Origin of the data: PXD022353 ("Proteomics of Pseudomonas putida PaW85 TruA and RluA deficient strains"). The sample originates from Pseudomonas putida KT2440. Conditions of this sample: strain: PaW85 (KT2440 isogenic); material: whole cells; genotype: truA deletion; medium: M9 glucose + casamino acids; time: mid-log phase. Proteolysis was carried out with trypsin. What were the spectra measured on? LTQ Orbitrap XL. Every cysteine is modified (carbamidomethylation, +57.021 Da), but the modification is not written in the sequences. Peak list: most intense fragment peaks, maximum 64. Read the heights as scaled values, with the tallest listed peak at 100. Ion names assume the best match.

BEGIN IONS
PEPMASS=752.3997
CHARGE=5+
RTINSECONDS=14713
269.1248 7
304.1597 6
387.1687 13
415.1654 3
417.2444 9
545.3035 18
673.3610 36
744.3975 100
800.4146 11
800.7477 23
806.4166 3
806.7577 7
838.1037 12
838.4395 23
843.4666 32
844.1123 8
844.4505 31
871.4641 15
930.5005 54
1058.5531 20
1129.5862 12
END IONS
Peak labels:
304.1597,y2
417.2444,y3
545.3035,y4
673.3610,y5
744.3975,y6
800.4146,b14-NH3²⁺
806.4166,b21³⁺
806.7577,b21³⁺ iso1
843.4666,y7
844.1123,b22³⁺
844.4505,b8-H2O
930.5005,y8
1058.5531,y9
1129.5862,y10
Rank 1: QMGVPVHINIEEIRKPELDAM(ox)LVAQSVAQQLER
How sure: 60%
Other candidates: QM(ox)GVPVHINIEEIRKPELDAMLVAQSVAQQLER, probability 25%
Source protein: Small ribosomal subunit protein uS3 (rpsC, Q88QM9)
Protein's organism: Pseudomonas putida